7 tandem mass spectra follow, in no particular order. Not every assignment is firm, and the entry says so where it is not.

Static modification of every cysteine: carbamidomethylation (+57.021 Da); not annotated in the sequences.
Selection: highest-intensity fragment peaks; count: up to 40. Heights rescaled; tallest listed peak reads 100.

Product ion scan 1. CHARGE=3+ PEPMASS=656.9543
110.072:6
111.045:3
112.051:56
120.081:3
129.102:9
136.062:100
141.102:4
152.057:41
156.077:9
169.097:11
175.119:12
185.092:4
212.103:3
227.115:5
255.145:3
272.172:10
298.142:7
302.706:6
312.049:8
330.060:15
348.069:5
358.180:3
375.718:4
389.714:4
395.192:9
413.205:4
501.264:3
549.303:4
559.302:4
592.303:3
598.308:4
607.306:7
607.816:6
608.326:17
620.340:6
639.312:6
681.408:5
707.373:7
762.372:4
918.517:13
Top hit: KGPGSVASS(ph)ATS(ph)ASATSSVR isolated at M+1
Posterior probability: 0.15
Could also be: KGPGSVAS(ph)SATS(ph)ASATSSVR isolated at M+1 0.15; KGPGS(ph)VASSATS(ph)ASATSSVR isolated at M+1 0.10; KGPGSVASSAT(ph)S(ph)ASATSSVR isolated at M+1 0.10; another sequence or form 0.50
The peaks do not settle the modification site.
Measured neutral mass: 1967.841 Da (M+1 peak)
Peak assignments (best match): 175.119 -> y1 | 549.303 -> y5 | 620.340 -> y6 | 707.373 -> y7 | 169.097 -> b2-NH3

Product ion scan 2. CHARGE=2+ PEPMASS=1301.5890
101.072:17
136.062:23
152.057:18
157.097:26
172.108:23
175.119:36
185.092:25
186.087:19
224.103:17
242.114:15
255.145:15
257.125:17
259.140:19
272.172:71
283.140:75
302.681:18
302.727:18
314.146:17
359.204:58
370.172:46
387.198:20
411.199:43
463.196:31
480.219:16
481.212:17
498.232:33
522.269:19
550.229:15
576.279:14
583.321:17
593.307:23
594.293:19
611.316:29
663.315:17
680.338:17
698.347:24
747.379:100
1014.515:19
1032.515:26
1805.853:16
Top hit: SPGQQLSPTSPTGYS(ph)PTSPQYSPR isolated at M+2
Posterior probability: 0.85
Could also be: SPGQQLSPTSPTGYSPTS(ph)PQYSPR isolated at M+2 0.05; SPGQQLSPTS(ph)PTGYSPTSPQYSPR isolated at M+2 0.05
The peaks do not settle the modification site.
Intensity explained: 75% | Measured neutral mass: 2601.163 Da (M+2 peak) | Order not shown by the fragments: S1-P2, P8-S15, P16-S18, P19-Q20
Peak assignments (best match): 175.119 -> y1 | 272.172 -> y2 | 359.204 -> y3 | 522.269 -> y4 | 747.379 -> y6 | 1032.515 -> y9 | 185.092 -> b2 | 242.114 -> b3 | 370.172 -> b4 | 498.232 -> b5 | 611.316 -> b6 | 698.347 -> b7 | 255.145 -> y2-NH3 | 224.103 -> b3-H2O | 480.219 -> b5-H2O | 593.307 -> b6-H2O | 594.293 -> b6-NH3 | 680.338 -> b7-H2O | 157.097 -> a2 | 583.321 -> a6 | 186.087 -> internal-GQ | 257.125 -> internal-QQ | 283.140 -> internal-PGQ | 314.146 -> internal-GQQ | 411.199 -> internal-PGQQ | 101.072 -> imm(Q)

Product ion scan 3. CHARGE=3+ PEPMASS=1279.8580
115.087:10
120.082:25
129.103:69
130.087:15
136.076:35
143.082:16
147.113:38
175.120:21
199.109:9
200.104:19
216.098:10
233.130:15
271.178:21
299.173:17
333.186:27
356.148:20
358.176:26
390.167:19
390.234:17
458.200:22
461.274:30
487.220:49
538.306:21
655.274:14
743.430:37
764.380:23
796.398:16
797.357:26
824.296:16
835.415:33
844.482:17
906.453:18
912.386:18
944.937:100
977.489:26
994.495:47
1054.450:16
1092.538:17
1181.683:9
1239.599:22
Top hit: DRADS(ph)QAASSMADSMDLDPPYEYFDAAATSDAGSVK isolated at M+2
Posterior probability: 0.85
Could also be: another sequence or form 0.15
Intensity explained: 67% | Measured neutral mass: 3836.552 Da (M+2 peak) | Order not shown by the fragments: D1-D4, S5-A7, A8-D18, P19-Y23, F24-D25, T29-D31, G33-V35
Peak assignments: 147.113 -> y1 | 390.234 -> y4 | 461.274 -> y5 | 764.380 -> y8 | 835.415 -> y9 | 906.453 -> y10 | 977.489 -> y11 | 1239.599 -> y13 | 944.937 -> y18^2 | 458.200 -> b4 | 824.296 -> b7 | 129.103 -> y1-H2O | 130.087 -> y1-NH3 | 655.274 -> b6-H3PO4 | 797.357 -> b8-H3PO4 | 115.087 -> internal-AA-CO | 143.082 -> internal-AA | 200.104 -> internal-QA | 216.098 -> internal-AGS | 358.176 -> internal-PPY | 390.167 -> internal-PYE | 487.220 -> internal-PPYE | 120.082 -> imm(F) | 136.076 -> imm(Y)

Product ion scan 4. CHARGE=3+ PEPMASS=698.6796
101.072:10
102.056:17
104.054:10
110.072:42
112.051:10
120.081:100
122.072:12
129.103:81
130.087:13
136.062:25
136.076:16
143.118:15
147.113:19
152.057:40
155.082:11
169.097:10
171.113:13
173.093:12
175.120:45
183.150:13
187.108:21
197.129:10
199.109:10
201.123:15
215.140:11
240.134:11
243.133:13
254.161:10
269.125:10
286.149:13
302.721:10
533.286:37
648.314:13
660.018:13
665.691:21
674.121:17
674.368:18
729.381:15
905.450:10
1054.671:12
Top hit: ERPKS(ph)PTQLAEKDGPGFR isolated at M+1
Posterior probability: 0.70
Could also be: ERPKSPT(ph)QLAEKDGPGFR isolated at M+1 0.10; another sequence or form 0.20
The peaks do not settle the modification site.
Measured neutral mass: 2093.017 Da (M+1 peak)
Peak assignments (best match): 175.120 -> y1 | 533.286 -> y5 | 648.314 -> y6 | 905.450 -> y8 | 286.149 -> b2 | 269.125 -> b2-NH3 | 102.056 -> a1 | 665.691 -> precursor-H3PO4^3 | 101.072 -> imm(Q) | 120.081 -> imm(F)

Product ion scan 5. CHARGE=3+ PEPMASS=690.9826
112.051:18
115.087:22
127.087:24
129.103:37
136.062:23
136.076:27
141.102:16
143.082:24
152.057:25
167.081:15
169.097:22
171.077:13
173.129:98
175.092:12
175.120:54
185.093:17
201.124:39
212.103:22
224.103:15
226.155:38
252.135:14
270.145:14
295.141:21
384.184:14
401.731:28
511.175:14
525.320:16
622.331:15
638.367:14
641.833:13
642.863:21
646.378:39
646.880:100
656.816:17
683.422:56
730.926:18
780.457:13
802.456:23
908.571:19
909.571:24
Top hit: SLATTANPNDS(ph)DPSSSLRR isolated at M+2
Posterior probability: 0.45
Could also be: SLAT(ph)TANPNDSDPSSSLRR isolated at M+2 0.05; another sequence or form 0.50
The peaks do not settle the modification site.
Measured neutral mass: 2069.926 Da (M+2 peak)
Peak assignments (best match): 175.120 -> y1 | 802.456 -> y7 | 401.731 -> y7^2 | 201.124 -> b2 | 656.816 -> y12-H3PO4^2 | 173.129 -> a2

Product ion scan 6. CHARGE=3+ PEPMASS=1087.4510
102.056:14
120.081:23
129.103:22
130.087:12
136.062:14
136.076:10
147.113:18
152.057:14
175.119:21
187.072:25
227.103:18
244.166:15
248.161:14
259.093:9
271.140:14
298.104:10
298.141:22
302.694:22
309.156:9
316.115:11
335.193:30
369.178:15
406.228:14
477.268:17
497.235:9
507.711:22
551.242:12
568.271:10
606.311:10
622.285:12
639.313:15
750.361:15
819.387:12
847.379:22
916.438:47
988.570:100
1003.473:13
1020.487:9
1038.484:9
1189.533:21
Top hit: VGNPEAASSGPADDFEEGEIGESPS(ph)GSEAASTK isolated at M+1
Posterior probability: 0.95
Intensity explained: 69% | Measured neutral mass: 3259.331 Da (M+1 peak) | Order not shown by the fragments: V1-N3, P4-E5, S8-A12, D13-S23, P24-S25, G26-S27
Peak assignments: 147.113 -> y1 | 248.161 -> y2 | 335.193 -> y3 | 406.228 -> y4 | 477.268 -> y5 | 606.311 -> y6 | 750.361 -> y8 | 507.711 -> y10^2 | 271.140 -> b3 | 497.235 -> b5 | 568.271 -> b6 | 639.313 -> b7 | 1038.484 -> b12 | 130.087 -> y1-NH3 | 819.387 -> y9-H3PO4 | 916.438 -> y10-H3PO4 | 1003.473 -> y11-H3PO4 | 1189.533 -> y13-H3PO4 | 551.242 -> b6-NH3 | 622.285 -> b7-NH3 | 1020.487 -> b12-H2O | 129.103 -> a2 | 187.072 -> internal-AD | 227.103 -> internal-PE | 259.093 -> internal-EE | 298.104 -> internal-EEG-H2O | 298.141 -> internal-PEA | 316.115 -> internal-EEG | 369.178 -> internal-PEAA | 102.056 -> imm(E) | 120.081 -> imm(F)

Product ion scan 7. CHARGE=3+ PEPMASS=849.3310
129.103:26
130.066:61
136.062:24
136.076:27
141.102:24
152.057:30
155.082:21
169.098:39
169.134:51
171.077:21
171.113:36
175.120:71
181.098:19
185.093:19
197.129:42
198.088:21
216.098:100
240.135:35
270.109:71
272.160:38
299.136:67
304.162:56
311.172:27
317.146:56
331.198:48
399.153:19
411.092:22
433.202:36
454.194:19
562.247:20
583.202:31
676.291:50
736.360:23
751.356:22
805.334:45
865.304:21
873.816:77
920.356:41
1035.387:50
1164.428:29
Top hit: TNTLGLTPGDES(ph)DEDDENEEER isolated at M+1
Posterior probability: 0.85
Could also be: TNTLGLT(ph)PGDESDEDDENEEER isolated at M+1 0.15
The peaks do not settle the modification site.
Intensity explained: 59% | Measured neutral mass: 2544.971 Da (M+1 peak) | Order not shown by the fragments: T1-N2, L4-D13
Peak assignments (best match): 175.120 -> y1 | 304.162 -> y2 | 433.202 -> y3 | 562.247 -> y4 | 676.291 -> y5 | 805.334 -> y6 | 920.356 -> y7 | 1035.387 -> y8 | 1164.428 -> y9 | 216.098 -> b2 | 317.146 -> b3 | 873.816 -> y15-H3PO4^2 | 198.088 -> b2-H2O | 299.136 -> b3-H2O | 155.082 -> internal-PG | 171.113 -> internal-LG | 270.109 -> internal-PGD | 272.160 -> internal-TLG | 399.153 -> internal-PGDE

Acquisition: Sample: Neurospora crassa. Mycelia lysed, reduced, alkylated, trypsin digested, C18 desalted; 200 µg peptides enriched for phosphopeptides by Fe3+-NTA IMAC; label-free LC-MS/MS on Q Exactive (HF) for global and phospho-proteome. Proteins were subjected to digestion with trypsin.